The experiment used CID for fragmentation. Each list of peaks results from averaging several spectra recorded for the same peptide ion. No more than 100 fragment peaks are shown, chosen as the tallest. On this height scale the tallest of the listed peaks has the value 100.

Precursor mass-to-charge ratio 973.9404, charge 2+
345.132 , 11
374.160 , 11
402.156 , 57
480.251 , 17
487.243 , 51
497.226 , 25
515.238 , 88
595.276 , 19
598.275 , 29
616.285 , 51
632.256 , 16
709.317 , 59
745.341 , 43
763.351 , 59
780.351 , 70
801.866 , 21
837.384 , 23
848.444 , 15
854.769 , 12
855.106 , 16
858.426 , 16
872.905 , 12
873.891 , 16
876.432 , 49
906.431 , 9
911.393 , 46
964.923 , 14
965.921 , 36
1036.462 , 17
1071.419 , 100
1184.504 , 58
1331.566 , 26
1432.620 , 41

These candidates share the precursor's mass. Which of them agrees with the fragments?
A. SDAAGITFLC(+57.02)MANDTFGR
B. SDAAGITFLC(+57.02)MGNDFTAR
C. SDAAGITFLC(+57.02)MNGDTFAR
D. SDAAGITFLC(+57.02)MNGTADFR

Which one? A, SDAAGITFLC(+57.02)MANDTFGR. Matched b and y fragment ions: 19 for A, 16 for B, 16 for C and 16 for D.

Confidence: 99%
Assignments: b4 (345.13), a5 (374.16), b5 (402.16), y4 (480.25), a6 (487.24), b6-H2O (497.23), b6 (515.24), y5 (595.28), b7-H2O (598.28), b7 (616.29), y6 (709.32), b8-H2O (745.34), b8 (763.35), y7 (780.35), y14++ (801.87), y15++ (837.38), a9 (848.44), b9-H2O (858.43), y16++ (872.91), b9 (876.43), y8 (911.39), prec-H2O++ (964.92), b10 (1036.46), y9 (1071.42), y10 (1184.50), y11 (1331.57), y12 (1432.62)